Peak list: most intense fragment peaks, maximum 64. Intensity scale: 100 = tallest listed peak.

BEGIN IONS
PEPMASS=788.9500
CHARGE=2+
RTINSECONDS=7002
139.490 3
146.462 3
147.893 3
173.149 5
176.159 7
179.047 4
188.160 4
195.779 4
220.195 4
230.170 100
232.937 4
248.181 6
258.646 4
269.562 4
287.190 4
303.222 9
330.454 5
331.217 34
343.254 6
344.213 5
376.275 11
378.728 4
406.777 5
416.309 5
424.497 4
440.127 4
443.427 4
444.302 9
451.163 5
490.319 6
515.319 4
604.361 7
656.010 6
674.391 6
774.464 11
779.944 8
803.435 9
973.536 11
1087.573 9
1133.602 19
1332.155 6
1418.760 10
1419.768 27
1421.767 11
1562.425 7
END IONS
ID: (+229.16)-TLTEEGINNK(+229.16) (99%)
Monoisotopic mass: 1575.8874 Da
Backbone bonds with an ion: 7 of 9
Protein's organism: Homo sapiens
Observed mass: 1575.885 Da
Residues whose order the peaks leave open: T3-E4, G6-I7
Identified fragments: 230.17: intact tag; 331.22: b1+; 1133.60: y8+; 973.54: b7+; 774.46: y5+; 376.28: y1+; 444.30: b2+; 803.44: b5+; 303.22: a1+; 1087.57: b8+; 779.94: parent-H2O++; 604.36: y3+; 490.32: y2+; 674.39: b4+; 416.31: a2+

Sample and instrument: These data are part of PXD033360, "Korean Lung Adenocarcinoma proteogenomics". Derived from Homo sapiens. Experimental condition: material: lung tissue; clinical group: never-smoker lung adenocarcinoma without EGFR or ALK alteration; extract: tryptic peptides, high-pH reversed-phase fraction, global proteome; fraction: 11. Protein cleavage by trypsin. Spectra were recorded on Q Exactive using HCD fragmentation.